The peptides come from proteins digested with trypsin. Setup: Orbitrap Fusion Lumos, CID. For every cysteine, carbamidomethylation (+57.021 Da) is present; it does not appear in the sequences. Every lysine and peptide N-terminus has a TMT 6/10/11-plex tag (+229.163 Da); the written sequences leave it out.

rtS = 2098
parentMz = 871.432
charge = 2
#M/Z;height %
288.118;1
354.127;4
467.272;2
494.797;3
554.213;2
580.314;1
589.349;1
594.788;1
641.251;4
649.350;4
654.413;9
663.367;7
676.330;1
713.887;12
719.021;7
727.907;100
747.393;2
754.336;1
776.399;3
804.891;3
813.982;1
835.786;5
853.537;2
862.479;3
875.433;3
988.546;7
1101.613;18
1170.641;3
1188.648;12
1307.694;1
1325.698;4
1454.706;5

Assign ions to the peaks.
b9 = 1101.613, b10 = 1188.648, b11^2 = 663.367, b8 = 988.546, b12 = 1454.706, y6 = 641.251, b11 = 1325.698, b13^2 = 776.399, b14^2 = 804.891, b10-18 = 1170.641, b7 = 875.433, b6 = 747.393, y5 = 554.213, y7 = 754.336, y3 = 288.118, b11-18 = 1307.694, b5 = 676.330

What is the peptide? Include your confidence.
SSGQSAQLLSHEPGD
Probability correct: 0.99

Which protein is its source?
Nuclear pore complex protein Nup93 (NUP93, Q8N1F7), residues 505 to 519.

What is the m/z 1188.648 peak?
What appears at m/z 1188.648 is b10, namely the first 10 residues (SSGQSAQLLS), charge 1+.

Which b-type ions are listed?
b5, b6, b7, b8, b9, b10, b11, b12, b13 and b14.

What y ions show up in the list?
y3, y5, y6 and y7.